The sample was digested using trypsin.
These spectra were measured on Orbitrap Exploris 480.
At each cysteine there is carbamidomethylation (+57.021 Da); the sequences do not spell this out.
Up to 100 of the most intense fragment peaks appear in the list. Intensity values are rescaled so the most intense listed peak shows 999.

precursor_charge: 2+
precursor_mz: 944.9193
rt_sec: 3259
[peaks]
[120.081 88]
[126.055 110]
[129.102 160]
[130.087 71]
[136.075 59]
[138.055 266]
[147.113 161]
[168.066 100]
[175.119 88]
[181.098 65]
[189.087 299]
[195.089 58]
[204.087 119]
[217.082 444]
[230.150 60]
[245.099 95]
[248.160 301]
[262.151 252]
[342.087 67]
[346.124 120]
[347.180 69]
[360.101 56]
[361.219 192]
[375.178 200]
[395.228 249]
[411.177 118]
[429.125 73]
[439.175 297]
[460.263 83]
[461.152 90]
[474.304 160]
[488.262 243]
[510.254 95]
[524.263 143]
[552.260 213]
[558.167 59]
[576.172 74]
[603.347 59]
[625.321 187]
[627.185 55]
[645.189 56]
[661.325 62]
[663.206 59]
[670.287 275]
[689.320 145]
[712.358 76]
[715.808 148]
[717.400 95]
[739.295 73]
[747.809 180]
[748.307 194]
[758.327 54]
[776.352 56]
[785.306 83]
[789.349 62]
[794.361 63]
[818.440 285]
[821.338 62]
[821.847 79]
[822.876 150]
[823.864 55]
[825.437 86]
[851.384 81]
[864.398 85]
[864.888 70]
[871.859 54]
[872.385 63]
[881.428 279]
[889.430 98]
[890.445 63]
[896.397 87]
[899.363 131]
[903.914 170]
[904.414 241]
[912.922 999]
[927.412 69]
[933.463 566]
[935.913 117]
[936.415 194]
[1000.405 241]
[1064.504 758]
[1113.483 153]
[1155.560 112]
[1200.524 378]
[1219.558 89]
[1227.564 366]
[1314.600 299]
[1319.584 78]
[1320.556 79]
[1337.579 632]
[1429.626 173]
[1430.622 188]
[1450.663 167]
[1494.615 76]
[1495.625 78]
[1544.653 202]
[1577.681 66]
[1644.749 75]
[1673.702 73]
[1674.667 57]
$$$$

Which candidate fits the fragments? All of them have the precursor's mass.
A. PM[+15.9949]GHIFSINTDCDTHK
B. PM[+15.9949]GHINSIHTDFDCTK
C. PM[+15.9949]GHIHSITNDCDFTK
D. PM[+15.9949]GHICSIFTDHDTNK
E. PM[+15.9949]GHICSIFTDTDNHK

Which one? C, PM[+15.9949]GHIHSITNDCDFTK. Count the b and y ions that match: 11 for A, 16 for B, 27 for C, 11 for D and 11 for E.

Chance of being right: 98%
What each peak is: y(1) at 147.113, y(2) at 248.160, y(3) at 395.228, y(4) at 510.254, y(5) at 670.287, y(6) at 785.306, y(7) at 899.363, y(8) at 1000.405, y(9) at 1113.483, y(10) at 1200.524, y(11) at 1337.579, y(12) at 1450.663, y(13)^2+ at 794.361, y(14) at 1644.749, y(14)^2+ at 822.876, y(15)^2+ at 896.397, b(2) at 245.099, b(4) at 439.175, b(5) at 552.260, b(6) at 689.320, b(7) at 776.352, b(8) at 889.430, b(11) at 1219.558, b(13) at 1494.615, b(13)^2+ at 747.809, b(14)^2+ at 821.338, b(15)^2+ at 871.859, y(1)-H2O at 129.102, y(1)-NH3 at 130.087, y(2)-H2O at 230.150, y(11)-H2O at 1319.584, y(11)-NH3 at 1320.556, y(15)-CH4SO^2+ at 864.398, b(2)-CH4SO at 181.098, b(4)-CH4SO at 375.178, b(5)-CH4SO at 488.262, b(6)-CH4SO at 625.321, b(7)-CH4SO at 712.358, b(8)-CH4SO at 825.437, b(11)-CH4SO at 1155.560, b(13)-CH4SO at 1430.622, b(13)-NH3^2+ at 739.295, b(14)-CH4SO at 1577.681, a(5) at 524.263, a(6) at 661.325, prec-CH4SO^2+ at 912.922, prec-H2O^2+ at 935.913, prec-NH3^2+ at 936.415, imm(F) at 120.081, b(13)^2+ iso1 at 748.307, b(14)^2+ iso1 at 821.847, b(13) iso1 at 1495.625